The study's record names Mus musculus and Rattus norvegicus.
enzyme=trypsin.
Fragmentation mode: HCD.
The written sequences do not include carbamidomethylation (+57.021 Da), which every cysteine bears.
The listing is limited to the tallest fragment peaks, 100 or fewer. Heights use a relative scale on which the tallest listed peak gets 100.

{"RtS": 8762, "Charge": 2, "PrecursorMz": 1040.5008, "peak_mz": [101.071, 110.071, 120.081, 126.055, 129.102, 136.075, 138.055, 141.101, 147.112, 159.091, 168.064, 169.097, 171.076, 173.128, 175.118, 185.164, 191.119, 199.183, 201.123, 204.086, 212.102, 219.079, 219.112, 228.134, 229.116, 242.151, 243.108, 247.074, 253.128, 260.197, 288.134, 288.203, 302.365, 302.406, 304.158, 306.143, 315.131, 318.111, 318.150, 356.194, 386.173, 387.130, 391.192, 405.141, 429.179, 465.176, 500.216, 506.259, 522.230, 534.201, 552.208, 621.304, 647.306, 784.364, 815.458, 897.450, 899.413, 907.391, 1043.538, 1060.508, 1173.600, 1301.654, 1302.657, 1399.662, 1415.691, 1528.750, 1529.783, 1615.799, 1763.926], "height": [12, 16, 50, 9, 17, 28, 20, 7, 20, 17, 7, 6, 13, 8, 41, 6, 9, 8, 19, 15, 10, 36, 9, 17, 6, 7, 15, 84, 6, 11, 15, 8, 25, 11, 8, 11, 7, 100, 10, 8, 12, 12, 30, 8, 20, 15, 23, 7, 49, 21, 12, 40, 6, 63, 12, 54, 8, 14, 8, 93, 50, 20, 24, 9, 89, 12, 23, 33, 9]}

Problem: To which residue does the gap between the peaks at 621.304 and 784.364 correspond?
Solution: A difference of 163.060 is observed; it matches tyrosine (Y), residue mass 163.063.

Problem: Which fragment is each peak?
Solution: 101.071 imm(Q) | 120.081 imm(F) | 136.075 imm(Y) | 173.128 SI-28 internal | 175.118 y1 | 191.119 AF-28 internal | 201.123 SI internal | 219.079 a2 | 219.112 AF internal | 228.134 IN internal | 242.151 QL internal | 243.108 NQ internal | 247.074 b2 | 288.134 AFS-18 internal | 304.158 y2 | 306.143 AFS internal | 318.111 b3 | 318.150 VMS internal | 356.194 INQ internal | 391.192 y3 | 465.176 b4 | 522.230 y4 | 534.201 b5-18 | 552.208 b5 | 621.304 y5 | 784.364 y6 | 897.450 y7 | 907.391 b8 | 1060.508 y8 | 1173.600 y9 | 1301.654 y10 | 1302.657 y10 iso1 | 1415.691 y11 | 1528.750 y12 | 1615.799 y13

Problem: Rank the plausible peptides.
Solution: DMAFSINQLYLYVMSER
Reliability: 99%
Also possible: -